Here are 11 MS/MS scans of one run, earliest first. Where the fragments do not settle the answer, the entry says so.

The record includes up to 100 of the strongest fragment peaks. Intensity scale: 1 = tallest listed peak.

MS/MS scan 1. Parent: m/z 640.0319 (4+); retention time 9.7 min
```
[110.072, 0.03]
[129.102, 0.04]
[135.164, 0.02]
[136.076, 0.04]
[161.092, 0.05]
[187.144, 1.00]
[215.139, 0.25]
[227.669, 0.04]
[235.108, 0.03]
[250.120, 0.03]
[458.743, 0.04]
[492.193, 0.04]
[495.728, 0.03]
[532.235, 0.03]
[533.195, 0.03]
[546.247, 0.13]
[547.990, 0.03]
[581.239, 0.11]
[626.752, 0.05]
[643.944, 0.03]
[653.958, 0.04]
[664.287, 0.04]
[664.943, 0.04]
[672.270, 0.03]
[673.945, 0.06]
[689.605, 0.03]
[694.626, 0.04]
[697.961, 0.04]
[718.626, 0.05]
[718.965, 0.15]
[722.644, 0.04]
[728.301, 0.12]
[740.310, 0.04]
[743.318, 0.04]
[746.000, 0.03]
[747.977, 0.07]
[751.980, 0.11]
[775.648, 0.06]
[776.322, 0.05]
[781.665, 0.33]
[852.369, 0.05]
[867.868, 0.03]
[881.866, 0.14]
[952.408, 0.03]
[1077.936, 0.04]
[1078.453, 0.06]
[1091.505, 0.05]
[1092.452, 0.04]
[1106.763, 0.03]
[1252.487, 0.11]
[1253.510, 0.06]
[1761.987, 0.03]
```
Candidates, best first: {"TLTSGGHAEHEGKPYC[Carbamidomethyl]NHPC[Carbamidomethyl]YAA": "probable"}
Precursor error: +2.9 ppm | Explained intensity: 58% | Protein match: Cysteine-rich protein 1 (CRIP1, P50238) | Taxon: Homo sapiens | Neutral mass: 2556.098 Da
Peak labels: {"y_2": 161.092, "y_5": 581.239, "y_10": 1252.487, "y_10^2+": 626.752, "y_14^2+": 852.369, "y_16^2+": 952.408, "y_19^2+": 1077.936, "y_19^3+": 718.965, "y_20^3+": 747.977, "y_21^3+": 781.665, "b_2": 215.139, "a_2": 187.144, "int. YA": 235.108, "int. PC[Carbamidomethyl]YA": 492.193, "immonium H": 110.072, "immonium Y": 136.076}

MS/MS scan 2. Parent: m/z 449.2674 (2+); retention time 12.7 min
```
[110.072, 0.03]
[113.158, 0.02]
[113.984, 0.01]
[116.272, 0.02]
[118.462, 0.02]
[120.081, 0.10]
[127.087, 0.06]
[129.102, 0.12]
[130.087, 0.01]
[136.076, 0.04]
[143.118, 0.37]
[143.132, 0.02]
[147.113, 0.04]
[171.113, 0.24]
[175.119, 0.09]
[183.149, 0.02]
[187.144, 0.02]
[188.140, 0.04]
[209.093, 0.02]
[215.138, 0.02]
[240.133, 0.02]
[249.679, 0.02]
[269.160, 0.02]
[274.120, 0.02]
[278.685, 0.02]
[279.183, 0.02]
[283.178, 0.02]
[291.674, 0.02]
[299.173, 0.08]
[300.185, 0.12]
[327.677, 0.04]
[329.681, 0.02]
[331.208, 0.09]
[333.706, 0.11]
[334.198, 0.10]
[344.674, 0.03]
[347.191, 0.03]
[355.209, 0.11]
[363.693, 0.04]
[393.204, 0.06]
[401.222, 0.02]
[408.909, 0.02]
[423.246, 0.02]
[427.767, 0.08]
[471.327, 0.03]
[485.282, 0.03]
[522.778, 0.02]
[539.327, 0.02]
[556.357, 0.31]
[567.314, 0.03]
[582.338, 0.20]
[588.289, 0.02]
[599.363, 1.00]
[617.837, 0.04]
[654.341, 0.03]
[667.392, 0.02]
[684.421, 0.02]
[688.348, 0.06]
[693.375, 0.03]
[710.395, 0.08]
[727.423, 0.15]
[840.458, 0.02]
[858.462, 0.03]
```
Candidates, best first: {"GLQPK[Carbamyl]GVR": "probable"}
Precursor error: +1.2 ppm | Explained intensity: 54% | Neutral mass: 896.520 Da
Peak labels: {"y_1": 175.119, "y_3": 331.208, "y_5": 599.363, "y_5^2+": 300.185, "y_6": 727.423, "b_2": 171.113, "b_3": 299.173, "y_4-17": 485.282, "y_5-17": 582.338, "y_5-17^2+": 291.674, "y_6-17": 710.395, "a_2": 143.118, "int. PK[Carbamyl]": 269.160}

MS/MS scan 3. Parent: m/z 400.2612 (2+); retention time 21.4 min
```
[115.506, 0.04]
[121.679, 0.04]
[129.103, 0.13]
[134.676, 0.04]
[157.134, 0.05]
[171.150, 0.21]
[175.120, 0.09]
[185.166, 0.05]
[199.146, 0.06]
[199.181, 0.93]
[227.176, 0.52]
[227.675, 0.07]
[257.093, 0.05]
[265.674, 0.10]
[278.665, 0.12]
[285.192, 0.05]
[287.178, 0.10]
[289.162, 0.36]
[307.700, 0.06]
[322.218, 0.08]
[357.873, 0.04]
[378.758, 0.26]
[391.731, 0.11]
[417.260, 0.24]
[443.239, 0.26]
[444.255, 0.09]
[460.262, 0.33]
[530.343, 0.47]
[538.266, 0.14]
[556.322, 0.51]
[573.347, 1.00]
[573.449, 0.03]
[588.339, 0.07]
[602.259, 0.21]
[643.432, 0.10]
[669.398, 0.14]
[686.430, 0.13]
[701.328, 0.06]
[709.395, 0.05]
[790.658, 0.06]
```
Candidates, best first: {"LLIK[Carbamyl]GGR": "probable"}
Precursor error: +0.3 ppm | Explained intensity: 61% | Neutral mass: 798.508 Da
Peak labels: {"y_1": 175.120, "y_3": 289.162, "y_4": 460.262, "y_5": 573.347, "y_5^2+": 287.178, "y_6": 686.430, "b_2": 227.176, "y_4-17": 443.239, "y_5-17": 556.322, "y_5-17^2+": 278.665, "y_6-17": 669.398, "a_2": 199.181, "int. IK[Carbamyl]": 285.192}

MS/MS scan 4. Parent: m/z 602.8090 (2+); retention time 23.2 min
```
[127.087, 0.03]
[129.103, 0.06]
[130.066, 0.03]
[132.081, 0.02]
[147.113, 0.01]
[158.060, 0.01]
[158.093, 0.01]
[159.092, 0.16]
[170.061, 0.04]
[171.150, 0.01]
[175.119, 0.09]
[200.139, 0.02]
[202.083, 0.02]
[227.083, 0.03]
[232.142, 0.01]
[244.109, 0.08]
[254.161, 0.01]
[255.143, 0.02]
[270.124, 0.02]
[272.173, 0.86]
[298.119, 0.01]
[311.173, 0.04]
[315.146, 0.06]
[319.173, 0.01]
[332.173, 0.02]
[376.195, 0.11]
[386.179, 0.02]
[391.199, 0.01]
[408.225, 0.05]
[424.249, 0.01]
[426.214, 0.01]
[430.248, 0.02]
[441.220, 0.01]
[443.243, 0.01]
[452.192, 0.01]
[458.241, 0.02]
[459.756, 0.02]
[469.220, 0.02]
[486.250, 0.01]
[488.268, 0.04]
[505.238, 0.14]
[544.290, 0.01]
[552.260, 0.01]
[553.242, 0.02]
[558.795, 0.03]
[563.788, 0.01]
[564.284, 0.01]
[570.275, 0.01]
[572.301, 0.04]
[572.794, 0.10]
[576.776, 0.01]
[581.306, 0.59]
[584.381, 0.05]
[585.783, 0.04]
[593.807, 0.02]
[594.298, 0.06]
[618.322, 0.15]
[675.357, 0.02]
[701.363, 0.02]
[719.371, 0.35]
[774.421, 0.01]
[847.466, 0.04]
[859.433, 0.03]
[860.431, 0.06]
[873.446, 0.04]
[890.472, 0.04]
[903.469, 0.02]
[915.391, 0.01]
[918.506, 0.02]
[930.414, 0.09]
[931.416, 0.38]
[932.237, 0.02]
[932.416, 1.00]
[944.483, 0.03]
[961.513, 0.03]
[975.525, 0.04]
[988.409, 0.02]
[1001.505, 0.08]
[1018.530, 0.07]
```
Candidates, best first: {"WGAK[Carbamyl]TIEGSGR": "probable"}
Precursor error: +3.2 ppm | Explained intensity: 28% | Protein match: Hematopoietic lineage cell-specific protein (HCLS1, P14317) | Taxon: Homo sapiens | Neutral mass: 1203.603 Da
Peak labels: {"y_1": 175.119, "y_2": 232.142, "y_3": 319.173, "y_4": 376.195, "y_5": 505.238, "y_6": 618.322, "y_7": 719.371, "y_8": 890.472, "y_9": 961.513, "y_10": 1018.530, "b_2": 244.109, "b_3": 315.146, "b_4": 486.250, "y_1-17": 158.093, "y_7-18": 701.363, "y_8-17": 873.446, "y_9-17": 944.483, "y_10-17": 1001.505, "b_4-17": 469.220, "parent-18^2+": 593.807, "parent-17^2+": 594.298, "int. GSG": 202.083, "immonium W": 159.092}

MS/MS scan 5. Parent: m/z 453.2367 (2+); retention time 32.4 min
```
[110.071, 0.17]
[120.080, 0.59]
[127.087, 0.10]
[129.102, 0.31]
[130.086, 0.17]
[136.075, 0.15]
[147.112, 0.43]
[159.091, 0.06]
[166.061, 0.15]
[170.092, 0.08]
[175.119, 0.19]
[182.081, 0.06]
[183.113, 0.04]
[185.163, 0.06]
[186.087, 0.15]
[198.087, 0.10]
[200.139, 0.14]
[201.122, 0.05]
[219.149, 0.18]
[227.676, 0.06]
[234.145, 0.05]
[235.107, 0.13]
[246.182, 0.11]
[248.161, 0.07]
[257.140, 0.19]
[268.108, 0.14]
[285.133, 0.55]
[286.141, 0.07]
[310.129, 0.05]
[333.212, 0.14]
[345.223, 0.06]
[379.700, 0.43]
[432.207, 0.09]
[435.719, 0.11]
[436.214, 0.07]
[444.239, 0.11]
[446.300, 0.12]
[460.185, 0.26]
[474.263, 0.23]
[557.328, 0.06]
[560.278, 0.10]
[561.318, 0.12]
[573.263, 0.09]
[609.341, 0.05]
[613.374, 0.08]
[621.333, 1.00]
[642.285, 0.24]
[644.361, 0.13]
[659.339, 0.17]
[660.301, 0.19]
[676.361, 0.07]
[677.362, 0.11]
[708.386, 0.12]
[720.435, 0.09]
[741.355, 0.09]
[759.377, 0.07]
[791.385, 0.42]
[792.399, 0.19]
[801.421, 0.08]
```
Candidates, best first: {"QS[Dehydrated]FDLSVK": "probable"}
Precursor error: -7.3 ppm | Explained intensity: 34% | Protein match: Apolipoprotein B-100 (APOB, P04114) | Taxon: Homo sapiens | Neutral mass: 904.459 Da
Peak labels: {"y_1": 147.112, "y_2": 246.182, "y_3": 333.212, "y_4": 446.300, "y_5": 561.318, "y_6": 708.386, "b_2": 198.087, "b_4": 460.185, "b_5": 573.263, "b_6": 660.301, "b_7": 759.377, "y_1-18": 129.102, "y_1-17": 130.086, "b_6-18": 642.285, "b_7-18": 741.355, "a_2": 170.092, "parent-18^2+": 444.239, "immonium F": 120.080}

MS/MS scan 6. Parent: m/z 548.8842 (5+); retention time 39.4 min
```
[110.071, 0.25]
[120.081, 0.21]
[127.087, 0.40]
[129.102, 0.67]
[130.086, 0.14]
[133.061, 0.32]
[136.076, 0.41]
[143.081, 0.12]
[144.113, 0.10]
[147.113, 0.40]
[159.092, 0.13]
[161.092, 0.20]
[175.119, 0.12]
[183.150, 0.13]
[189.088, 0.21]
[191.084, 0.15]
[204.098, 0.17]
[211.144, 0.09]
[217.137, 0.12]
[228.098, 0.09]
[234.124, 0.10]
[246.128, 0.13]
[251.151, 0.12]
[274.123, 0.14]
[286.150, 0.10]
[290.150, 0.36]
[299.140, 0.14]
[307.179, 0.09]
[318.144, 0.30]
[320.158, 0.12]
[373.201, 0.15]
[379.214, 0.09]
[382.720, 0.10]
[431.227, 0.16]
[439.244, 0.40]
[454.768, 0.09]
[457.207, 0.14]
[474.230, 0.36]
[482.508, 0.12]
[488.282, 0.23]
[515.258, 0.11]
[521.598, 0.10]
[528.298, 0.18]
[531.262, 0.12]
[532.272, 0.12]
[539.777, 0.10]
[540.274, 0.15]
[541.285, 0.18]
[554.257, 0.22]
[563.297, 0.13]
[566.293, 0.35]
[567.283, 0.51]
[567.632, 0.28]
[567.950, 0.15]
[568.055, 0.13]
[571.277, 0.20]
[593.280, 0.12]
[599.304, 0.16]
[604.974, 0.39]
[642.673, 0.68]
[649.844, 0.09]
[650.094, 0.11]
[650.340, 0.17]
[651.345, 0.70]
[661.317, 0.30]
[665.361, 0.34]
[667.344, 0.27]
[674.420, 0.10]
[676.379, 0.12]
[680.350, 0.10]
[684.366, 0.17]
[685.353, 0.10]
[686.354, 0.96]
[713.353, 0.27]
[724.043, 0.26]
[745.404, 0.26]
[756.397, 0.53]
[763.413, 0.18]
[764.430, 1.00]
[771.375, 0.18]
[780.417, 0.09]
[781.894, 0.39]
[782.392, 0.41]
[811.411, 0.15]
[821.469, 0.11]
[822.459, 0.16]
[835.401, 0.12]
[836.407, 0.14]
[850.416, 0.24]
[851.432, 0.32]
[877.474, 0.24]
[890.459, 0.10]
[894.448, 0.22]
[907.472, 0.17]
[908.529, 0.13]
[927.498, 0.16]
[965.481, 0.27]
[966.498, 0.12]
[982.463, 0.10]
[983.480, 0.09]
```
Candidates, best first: {"TSNK[Carbamyl]PLMIIHHLDEC[Carbamidomethyl]PHSQALKK": "probable"}
Precursor error: -3.7 ppm | Explained intensity: 44% | Protein match: Anterior gradient protein 2 homolog (AGR2, O95994) | Taxon: Homo sapiens | Neutral mass: 2739.385 Da
Peak labels: {"y_1": 147.113, "y_6": 674.420, "y_8": 908.529, "y_8^2+": 454.768, "y_10^2+": 599.304, "y_12^2+": 713.353, "y_13^2+": 781.894, "y_13^3+": 521.598, "y_14^2+": 850.416, "y_14^3+": 567.283, "y_15^3+": 604.974, "y_16^3+": 642.673, "y_17^3+": 686.354, "y_18^3+": 724.043, "y_19^3+": 756.397, "y_21^3+": 851.432, "b_2": 189.088, "b_4": 474.230, "b_5": 571.277, "b_5^2+": 286.150, "b_6": 684.366, "b_11^3+": 439.244, "b_16^2+": 965.481, "y_1-18": 129.102, "y_1-17": 130.086, "b_4-17": 457.207, "b_5-17": 554.257, "b_6-17": 667.344, "b_11-17^2+": 649.844, "b_13-18^2+": 763.413, "a_2": 161.092, "immonium H": 110.071, "y_13^2+ 13C": 782.392}

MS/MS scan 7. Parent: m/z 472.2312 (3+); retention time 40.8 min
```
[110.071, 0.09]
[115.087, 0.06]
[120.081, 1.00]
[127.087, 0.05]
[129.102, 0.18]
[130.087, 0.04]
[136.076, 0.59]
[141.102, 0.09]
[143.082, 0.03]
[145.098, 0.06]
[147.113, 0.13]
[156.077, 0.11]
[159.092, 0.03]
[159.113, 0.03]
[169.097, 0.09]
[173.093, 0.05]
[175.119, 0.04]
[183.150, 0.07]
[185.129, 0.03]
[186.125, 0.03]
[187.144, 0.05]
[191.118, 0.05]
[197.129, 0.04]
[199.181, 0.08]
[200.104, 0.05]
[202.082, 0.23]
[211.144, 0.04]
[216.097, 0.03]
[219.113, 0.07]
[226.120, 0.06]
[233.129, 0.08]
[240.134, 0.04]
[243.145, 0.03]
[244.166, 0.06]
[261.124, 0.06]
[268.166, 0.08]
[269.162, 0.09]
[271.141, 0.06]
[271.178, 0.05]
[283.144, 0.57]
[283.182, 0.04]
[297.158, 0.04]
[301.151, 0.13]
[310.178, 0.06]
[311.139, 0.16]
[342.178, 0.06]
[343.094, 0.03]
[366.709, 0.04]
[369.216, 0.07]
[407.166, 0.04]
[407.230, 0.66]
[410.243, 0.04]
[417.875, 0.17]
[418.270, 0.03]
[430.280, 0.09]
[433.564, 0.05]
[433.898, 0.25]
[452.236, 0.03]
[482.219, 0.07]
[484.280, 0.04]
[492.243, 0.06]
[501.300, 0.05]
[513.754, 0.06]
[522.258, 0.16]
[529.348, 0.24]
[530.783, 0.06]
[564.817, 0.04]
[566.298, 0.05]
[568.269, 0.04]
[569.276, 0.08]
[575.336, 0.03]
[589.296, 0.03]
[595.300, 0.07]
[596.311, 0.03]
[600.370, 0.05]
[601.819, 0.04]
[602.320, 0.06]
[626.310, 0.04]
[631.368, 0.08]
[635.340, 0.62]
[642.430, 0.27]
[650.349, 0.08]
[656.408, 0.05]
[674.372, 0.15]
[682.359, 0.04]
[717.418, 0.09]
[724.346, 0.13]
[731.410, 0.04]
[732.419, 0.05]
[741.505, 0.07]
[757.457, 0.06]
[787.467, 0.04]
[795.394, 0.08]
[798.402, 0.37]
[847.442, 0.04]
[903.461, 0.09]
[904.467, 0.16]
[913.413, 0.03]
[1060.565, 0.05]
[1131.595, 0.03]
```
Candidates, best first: {"YPQLTGFHSDLH": "outside chance"}
Neutral mass: 1413.672 Da
Peak labels: {"y_1": 156.077, "y_2": 269.162, "y_8": 913.413, "y_9^2+": 513.754, "y_11^2+": 626.310, "y_11^3+": 417.875, "b_2": 261.124, "y_10-17^2+": 569.276, "a_2": 233.129, "immonium H": 110.071, "immonium F": 120.081, "immonium Y": 136.076}

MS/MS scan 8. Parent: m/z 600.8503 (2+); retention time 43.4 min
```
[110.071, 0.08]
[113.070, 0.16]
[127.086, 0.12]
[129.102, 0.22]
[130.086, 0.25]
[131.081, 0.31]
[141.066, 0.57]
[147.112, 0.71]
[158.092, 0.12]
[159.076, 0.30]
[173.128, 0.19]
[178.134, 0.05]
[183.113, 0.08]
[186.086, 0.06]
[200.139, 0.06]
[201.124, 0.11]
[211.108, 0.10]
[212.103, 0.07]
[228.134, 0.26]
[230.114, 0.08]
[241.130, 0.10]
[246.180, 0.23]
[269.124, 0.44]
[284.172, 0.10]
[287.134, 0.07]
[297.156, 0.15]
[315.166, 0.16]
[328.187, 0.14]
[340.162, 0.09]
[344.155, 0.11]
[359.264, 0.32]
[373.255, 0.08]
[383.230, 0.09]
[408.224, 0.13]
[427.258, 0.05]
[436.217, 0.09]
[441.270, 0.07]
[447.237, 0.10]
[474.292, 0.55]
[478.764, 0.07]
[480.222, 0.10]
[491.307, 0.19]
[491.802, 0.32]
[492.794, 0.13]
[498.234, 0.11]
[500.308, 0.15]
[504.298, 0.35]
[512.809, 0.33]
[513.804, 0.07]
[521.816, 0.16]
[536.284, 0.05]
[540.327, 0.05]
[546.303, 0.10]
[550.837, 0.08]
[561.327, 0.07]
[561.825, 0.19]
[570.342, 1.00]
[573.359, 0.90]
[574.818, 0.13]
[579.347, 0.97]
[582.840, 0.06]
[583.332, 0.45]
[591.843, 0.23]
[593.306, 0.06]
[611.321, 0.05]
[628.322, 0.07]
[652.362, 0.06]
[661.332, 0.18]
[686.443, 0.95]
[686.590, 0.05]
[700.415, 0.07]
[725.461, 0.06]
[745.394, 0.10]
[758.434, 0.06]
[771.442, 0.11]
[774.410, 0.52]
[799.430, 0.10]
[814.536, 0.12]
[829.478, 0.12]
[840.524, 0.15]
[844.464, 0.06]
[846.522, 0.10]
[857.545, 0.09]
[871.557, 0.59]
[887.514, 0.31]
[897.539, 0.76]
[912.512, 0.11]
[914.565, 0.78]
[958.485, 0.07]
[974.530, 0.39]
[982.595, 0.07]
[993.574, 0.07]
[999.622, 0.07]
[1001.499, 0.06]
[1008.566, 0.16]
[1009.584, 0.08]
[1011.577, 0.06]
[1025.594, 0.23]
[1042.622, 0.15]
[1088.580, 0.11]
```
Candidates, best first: {"GTQGK[Carbamyl]IVDLVK": "probable"}
Precursor error: -1.1 ppm | Explained intensity: 47% | Protein match: Alpha-1-antitrypsin (SERPINA1, P01009) | Taxon: Homo sapiens | Neutral mass: 1199.686 Da
Peak labels: {"y_1": 147.112, "y_2": 246.180, "y_3": 359.264, "y_4": 474.292, "y_5": 573.359, "y_6": 686.443, "y_7": 857.545, "y_8": 914.565, "y_9": 1042.622, "y_9^2+": 521.816, "b_2": 159.076, "b_3": 287.134, "b_4": 344.155, "y_1-18": 129.102, "y_1-17": 130.086, "y_7-17": 840.524, "y_8-17": 897.539, "y_9-17": 1025.594, "y_9-18^2+": 512.809, "b_2-18": 141.066, "b_3-18": 269.124, "b_5-17": 498.234, "a_2": 131.081, "parent-18^2+": 591.843, "int. QG-28": 158.092, "int. QG": 186.086, "int. TQ-18": 212.103, "int. TQ": 230.114, "int. IVD": 328.187, "int. VDLV": 427.258, "int. IVDL": 441.270}

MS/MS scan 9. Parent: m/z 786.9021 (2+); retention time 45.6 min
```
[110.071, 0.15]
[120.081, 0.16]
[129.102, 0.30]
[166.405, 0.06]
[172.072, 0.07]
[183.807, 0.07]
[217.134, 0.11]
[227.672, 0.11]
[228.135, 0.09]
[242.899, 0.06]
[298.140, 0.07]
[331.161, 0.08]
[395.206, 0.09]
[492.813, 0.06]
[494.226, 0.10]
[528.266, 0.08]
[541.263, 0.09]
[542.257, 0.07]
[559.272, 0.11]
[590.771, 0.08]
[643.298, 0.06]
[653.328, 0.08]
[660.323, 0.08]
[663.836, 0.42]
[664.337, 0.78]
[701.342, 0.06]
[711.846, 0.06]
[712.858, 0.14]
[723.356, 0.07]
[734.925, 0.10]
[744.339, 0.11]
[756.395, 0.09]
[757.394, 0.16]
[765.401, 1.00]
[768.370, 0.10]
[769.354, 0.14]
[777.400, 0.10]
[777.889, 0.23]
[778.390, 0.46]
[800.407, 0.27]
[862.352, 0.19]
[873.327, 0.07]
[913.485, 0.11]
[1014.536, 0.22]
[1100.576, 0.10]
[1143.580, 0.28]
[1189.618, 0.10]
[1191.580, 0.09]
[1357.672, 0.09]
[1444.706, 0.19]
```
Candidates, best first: {"KSDVETIFSK[Carbamyl]YGR": "probable"}
Precursor error: -3.0 ppm | Explained intensity: 29% | Protein match: RNA-binding protein Raly (RALY, Q9UKM9) | Taxon: Homo sapiens | Neutral mass: 1571.790 Da
Peak labels: {"y_3": 395.206, "y_6": 800.407, "y_7": 913.485, "y_8": 1014.536, "y_9": 1143.580, "y_11": 1357.672, "y_12": 1444.706, "b_3": 331.161, "b_5": 559.272, "b_6": 660.323, "b_5-18": 541.263, "b_6-17": 643.298, "parent-17^2+": 778.390, "immonium F": 120.081}

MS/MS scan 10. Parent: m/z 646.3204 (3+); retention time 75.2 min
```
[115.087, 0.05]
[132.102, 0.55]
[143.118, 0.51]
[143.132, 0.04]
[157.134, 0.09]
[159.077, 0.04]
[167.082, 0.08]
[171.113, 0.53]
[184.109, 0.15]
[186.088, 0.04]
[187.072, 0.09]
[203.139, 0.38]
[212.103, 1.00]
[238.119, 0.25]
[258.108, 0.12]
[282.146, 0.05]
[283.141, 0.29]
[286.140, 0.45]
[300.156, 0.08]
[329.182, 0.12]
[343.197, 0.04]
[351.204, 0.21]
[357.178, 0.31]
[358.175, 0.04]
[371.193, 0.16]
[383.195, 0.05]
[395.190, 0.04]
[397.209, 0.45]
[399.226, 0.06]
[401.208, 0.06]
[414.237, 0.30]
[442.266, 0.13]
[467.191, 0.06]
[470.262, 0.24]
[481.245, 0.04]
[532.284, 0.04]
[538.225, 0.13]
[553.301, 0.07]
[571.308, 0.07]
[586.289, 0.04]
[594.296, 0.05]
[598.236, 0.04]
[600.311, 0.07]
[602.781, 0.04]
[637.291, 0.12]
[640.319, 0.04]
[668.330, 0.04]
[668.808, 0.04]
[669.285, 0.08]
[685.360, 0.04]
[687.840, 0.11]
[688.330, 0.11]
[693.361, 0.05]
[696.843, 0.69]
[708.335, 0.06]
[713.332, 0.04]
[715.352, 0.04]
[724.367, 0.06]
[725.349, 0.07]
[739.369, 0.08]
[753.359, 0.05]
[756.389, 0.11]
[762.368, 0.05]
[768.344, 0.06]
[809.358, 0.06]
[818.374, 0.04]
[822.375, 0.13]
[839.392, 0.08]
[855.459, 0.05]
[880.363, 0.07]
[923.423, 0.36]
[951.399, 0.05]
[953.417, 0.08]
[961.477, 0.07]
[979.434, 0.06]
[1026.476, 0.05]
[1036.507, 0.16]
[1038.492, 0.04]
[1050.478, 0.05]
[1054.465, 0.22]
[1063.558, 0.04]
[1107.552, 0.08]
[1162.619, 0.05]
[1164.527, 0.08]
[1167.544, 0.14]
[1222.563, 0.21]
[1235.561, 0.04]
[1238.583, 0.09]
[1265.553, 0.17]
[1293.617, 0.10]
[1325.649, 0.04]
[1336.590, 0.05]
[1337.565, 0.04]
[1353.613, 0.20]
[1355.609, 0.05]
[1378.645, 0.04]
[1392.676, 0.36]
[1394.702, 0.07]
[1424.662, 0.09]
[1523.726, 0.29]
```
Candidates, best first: {"VADALTNAVAHVDDMPNAL": "secure"}
Precursor error: +1.7 ppm | Explained intensity: 64% | Protein match: Hemoglobin subunit alpha (HBA1, P69905) | Taxon: Homo sapiens | Neutral mass: 1935.939 Da
Peak labels: {"y_1": 132.102, "y_2": 203.139, "y_4": 414.237, "b_2": 171.113, "b_3": 286.140, "b_4": 357.178, "b_5": 470.262, "b_6": 571.308, "b_7": 685.360, "b_8": 756.389, "b_9": 855.459, "b_11": 1063.558, "b_11^2+": 532.284, "b_12": 1162.619, "b_14": 1392.676, "b_14^2+": 696.843, "b_15": 1523.726, "b_15^2+": 762.368, "y_3-17": 300.156, "y_4-17": 397.209, "y_11-17": 1164.527, "y_12-17": 1235.561, "y_14-18^2+": 725.349, "b_6-18": 553.301, "b_7-17": 668.330, "b_8-17": 739.369, "b_14-18^2+": 687.840, "b_14-17^2+": 688.330, "b_15-18^2+": 753.359, "a_2": 143.118, "a_4": 329.182, "a_5": 442.266, "parent-18^3+": 640.319, "int. AD-28": 159.077, "int. PN-28": 184.109, "int. NA": 186.088, "int. AD": 187.072, "int. PN": 212.103, "int. ADA": 258.108, "int. PNA": 283.141, "int. ADAL": 371.193, "int. HVDD": 467.191}

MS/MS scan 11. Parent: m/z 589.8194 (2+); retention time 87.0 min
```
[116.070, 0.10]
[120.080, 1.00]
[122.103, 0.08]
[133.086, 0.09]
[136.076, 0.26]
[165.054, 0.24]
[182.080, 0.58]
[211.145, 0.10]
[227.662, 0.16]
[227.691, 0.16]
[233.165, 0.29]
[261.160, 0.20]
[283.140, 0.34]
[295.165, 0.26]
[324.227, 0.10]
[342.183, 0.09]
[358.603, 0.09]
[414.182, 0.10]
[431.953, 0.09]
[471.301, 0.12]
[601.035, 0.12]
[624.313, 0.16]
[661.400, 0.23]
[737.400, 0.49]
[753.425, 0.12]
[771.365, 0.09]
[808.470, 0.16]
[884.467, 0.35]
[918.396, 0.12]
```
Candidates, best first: {"GPQMPLIFLY": "secure"}
Precursor error: +3.1 ppm | Explained intensity: 69% | Protein match: Protein transport protein Sec23A (SEC23A, Q15436) | Taxon: Homo sapiens | Neutral mass: 1177.624 Da
Peak labels: {"y_1": 182.080, "y_2": 295.165, "b_3": 283.140, "b_4": 414.182, "b_6": 624.313, "b_7": 737.400, "b_8": 884.467, "int. PL": 211.145, "int. IF-28": 233.165, "int. IF": 261.160, "int. PLI": 324.227, "int. MPL": 342.183, "immonium F": 120.080, "immonium Y": 136.076}

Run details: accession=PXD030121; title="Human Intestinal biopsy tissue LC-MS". Sampled organism(s): Homo sapiens. Sample details: material: colon biopsy tissue; clinical group: severe ulcerative colitis; treatment: none (no infliximab history). For digestion, trypsin was used. Instrument: Orbitrap Exploris 480; fragmentation: HCD.